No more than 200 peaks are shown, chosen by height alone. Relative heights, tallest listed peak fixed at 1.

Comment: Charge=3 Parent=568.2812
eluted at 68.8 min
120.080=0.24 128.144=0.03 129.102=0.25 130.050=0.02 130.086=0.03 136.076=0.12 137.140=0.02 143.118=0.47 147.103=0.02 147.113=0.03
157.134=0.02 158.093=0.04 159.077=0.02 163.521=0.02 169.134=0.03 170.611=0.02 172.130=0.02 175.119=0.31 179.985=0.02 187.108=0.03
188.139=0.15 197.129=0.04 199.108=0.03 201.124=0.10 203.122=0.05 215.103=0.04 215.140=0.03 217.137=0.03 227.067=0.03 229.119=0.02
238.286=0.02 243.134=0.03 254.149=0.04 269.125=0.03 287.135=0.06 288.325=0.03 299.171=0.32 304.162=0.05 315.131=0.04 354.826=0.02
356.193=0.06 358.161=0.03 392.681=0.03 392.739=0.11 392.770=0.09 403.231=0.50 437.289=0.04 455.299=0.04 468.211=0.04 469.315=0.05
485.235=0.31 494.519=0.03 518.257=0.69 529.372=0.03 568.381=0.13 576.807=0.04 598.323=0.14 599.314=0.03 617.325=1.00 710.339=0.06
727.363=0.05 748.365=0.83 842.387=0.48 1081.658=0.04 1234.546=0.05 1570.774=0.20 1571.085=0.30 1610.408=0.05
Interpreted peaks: 175.119: y1 +R, 304.162: y2 +E, 403.231: y3 +V, 518.257: y4 +D, 617.325: y5 +V, 748.365: y6 +M, 299.171: b2 +(cam)-LQ, 356.193: b3 +G, 485.235: b4 +E, 598.323: b5 +L, 727.363: b6 +E, 842.387: b7 +D, 158.093: y1-NH3, 287.135: y2-NH3, 599.314: y5-H2O, 468.211: b4-NH3, 710.339: b6-NH3, 143.118: a1, 187.108: int(VD-CO), 201.124: int(DL-CO), 215.103: int(VD), 215.140: int(EL-CO), 229.119: int(DL), 243.134: int(EL), 315.131: int(QGE), 358.161: int(LED)
First choice: (cam)-LQGELEDLMVDVER 0.75 or something else 0.25
Observed mass: 1701.822 Da

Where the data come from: Derived from Schistosoma mansoni. The sample: material: esophageal fragment; time: adult, 45 days after mouse infection. Cleaved with trypsin.